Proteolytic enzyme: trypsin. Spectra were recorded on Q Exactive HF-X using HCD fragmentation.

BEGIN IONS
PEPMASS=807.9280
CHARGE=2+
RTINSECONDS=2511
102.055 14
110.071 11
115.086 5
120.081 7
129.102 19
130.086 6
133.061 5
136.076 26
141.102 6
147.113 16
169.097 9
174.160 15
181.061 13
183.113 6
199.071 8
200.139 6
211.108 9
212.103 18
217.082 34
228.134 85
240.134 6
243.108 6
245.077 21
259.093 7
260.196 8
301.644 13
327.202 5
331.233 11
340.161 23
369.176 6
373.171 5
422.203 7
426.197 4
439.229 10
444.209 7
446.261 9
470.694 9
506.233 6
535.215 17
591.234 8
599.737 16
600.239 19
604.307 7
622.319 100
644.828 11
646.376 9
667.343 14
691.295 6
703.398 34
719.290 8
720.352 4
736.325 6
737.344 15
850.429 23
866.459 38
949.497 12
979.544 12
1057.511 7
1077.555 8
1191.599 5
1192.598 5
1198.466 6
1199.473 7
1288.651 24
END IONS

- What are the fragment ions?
  622.319: y6; 228.134: b2; 1288.651: y12; 340.161: int(PNQ); 850.429: y8; 129.102: y1-18; 147.113: y1; 737.344: y7; 667.343: int(PNQVLD); 949.497: y9; 644.828: y12^2; 439.229: int(VPNQ); 211.108: b2-17; 1077.555: y10; 604.307: y6-18; 120.081: immonium F; 200.139: a2; 130.086: y1-17; 369.176: y7^2; 1192.598: y11+i; 1191.599: y11; 327.202: b3

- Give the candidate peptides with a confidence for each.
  {"LNVPNQVLDPGSSFK": "99%"}

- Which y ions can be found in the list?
  y1, y6, y7, y8, y9, y10, y11 and y12.

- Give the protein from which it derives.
  Complement C4A (Rodgers blood group) L homeolog precursor (c4a.L, Q91741), residues 463 to 477 (other genes whose proteins hold it: 2).